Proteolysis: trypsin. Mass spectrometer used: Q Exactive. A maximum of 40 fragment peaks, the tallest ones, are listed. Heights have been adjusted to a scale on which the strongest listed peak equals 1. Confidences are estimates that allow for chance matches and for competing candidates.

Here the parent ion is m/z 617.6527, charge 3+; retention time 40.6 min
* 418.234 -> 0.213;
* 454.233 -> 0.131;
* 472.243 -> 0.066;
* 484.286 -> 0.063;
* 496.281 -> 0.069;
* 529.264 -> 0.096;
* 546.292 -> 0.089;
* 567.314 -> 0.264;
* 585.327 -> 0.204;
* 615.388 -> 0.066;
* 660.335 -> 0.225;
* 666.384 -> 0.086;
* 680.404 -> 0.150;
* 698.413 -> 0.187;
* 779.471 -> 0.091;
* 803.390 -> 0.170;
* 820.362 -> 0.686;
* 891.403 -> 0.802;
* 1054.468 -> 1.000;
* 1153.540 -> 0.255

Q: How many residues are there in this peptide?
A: The peptide is 17 residues long.

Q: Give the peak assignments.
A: 418.234 = y4, 546.292 = y5 +Q, 660.335 = y6 +N, 820.362 = y7 +C(cam), 891.403 = y8 +A, 1054.468 = y9 +Y, 1153.540 = y10 +V, 585.327 = b6, 698.413 = b7 +L, 529.264 = y5-NH3, 496.281 = b5-H2O, 567.314 = b6-H2O, 680.404 = b7-H2O, 779.471 = b8-H2O

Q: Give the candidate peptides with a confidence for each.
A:
1) LTLADALVYAC(cam)NQGVDK (high, 99%)

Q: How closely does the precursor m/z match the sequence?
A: The error is +6.4 ppm relative to the theoretical m/z of 617.6487.

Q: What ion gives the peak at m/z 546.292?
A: m/z 546.292: y5, the last 5 residues (QGVDK), charge 1+.

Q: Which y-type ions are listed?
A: y4, y5, y6, y7, y8, y9 and y10.